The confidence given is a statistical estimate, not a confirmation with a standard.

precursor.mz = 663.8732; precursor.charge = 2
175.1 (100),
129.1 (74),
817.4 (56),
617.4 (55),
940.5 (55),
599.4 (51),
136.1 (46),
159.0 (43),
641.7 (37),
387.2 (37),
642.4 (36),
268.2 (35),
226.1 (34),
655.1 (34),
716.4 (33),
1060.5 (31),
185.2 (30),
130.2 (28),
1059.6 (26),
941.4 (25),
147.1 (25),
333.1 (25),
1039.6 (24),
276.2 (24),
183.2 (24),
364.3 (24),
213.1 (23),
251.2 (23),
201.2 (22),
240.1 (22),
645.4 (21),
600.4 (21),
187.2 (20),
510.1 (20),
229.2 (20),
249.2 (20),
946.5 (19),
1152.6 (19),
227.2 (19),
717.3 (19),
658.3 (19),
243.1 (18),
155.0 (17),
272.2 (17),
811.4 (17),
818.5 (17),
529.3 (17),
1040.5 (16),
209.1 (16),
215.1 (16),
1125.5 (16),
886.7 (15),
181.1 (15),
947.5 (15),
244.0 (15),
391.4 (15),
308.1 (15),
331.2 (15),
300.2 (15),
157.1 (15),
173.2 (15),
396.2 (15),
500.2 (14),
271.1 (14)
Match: (-17.03)-QRLETVTEVIR - very high
Calculated mass: 1325.7303 Da
Bonds covered: 9 of 10
Source protein: Jouberin (Ahi1, Q8K3E5)
Protein positions: 832-842
Organism: Mus musculus
Observed mass: 1325.732 Da
Annotation: y1-H2O at 157.1, y1 at 175.1, a2 at 240.1, b2-NH3 at 251.2, b2 at 268.2, y2-NH3 at 271.1, b3-NH3 at 364.3, y3 at 387.2, y5 at 617.4, precursor-H2O^2 at 655.1, y6 at 716.4, y6 isotope at 717.3, b7 at 811.4, y7 at 817.4, y7 isotope at 818.5, b8 at 940.5, b8 isotope at 941.4, y8 at 946.5, b9 at 1039.6, b9 isotope at 1040.5, y9 at 1059.6, b10 at 1152.6

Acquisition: Organism: Mus musculus. The study asks how inhibiting Hsp90 in the spinal cord changes mu-opioid receptor signaling and morphine pain relief in mice. For proteomics, spinal cord lysates from mice treated intrathecally with the Hsp90 inhibitor 17-AAG or with vehicle (3 mice each) were compared by label-free quantitative proteomics. Experimental condition: material: spinal cord lysate; extract: SDS-PAGE gel slice, in-gel trypsin digest. Measurements were performed with Orbitrap Fusion Lumos as the instrument. MS2 resolution: low (0.5 m/z tolerance).